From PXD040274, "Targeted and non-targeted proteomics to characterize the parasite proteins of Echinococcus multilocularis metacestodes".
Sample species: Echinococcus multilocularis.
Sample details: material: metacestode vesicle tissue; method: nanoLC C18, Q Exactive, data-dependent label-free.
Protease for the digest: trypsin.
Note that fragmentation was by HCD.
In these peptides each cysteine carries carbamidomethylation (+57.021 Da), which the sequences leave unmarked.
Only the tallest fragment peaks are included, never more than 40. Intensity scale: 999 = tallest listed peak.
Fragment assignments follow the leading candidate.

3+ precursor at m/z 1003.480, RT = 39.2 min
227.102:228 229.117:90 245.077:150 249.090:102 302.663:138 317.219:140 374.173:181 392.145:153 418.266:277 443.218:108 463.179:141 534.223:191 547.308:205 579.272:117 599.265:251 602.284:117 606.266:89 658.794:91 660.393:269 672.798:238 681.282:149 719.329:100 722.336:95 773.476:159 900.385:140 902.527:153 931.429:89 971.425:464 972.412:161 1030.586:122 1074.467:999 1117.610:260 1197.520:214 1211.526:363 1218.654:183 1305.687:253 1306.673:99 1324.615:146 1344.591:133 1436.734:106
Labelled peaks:
  317.219 y(3)
  418.266 y(4)
  547.308 y(5)
  660.393 y(6)
  773.476 y(7)
  902.527 y(8)
  1030.586 y(9)
  1117.610 y(10)
  1218.654 y(11)
  1305.687 y(12)
  1436.734 y(13)
  249.090 b(2)
  900.385 b(8)
  971.425 b(9)
  1197.520 b(11)
  599.265 b(11)++
  1344.591 b(12)
  672.798 b(12)++
  722.336 b(13)++
  227.102 int(PE)
  229.117 int(VE)
  374.173 int(PEF)
  602.284 int(PEFVE)
Top candidate: M[+15.9949]TASIHQDAPEFVEMSTSQEILETGIK [99%]
Modified residues: oxidation on M1
Elemental formula: C128H206N32O47S2
Theoretical neutral mass: 3007.4155 Da
Bond coverage: 17 of 26
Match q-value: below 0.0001
From protein: ATP synthase subunit beta (EmuJ_000752000, A0A068YCF1)
Location: 154-180
Species: Echinococcus multilocularis
Observed mass: 3007.418 Da
Further peaks fit a co-eluting peptide: DEFAAFLHPEEFEHMR/2 at m/z 1002.95, with b(2) 245.077, b(3) 392.145, y(3) 443.218, b(4) 463.179, b(5) 534.223, y(5) 719.329, b(8) 931.429, y(8) 1074.467, y(9) 1211.526, y(10) 1324.615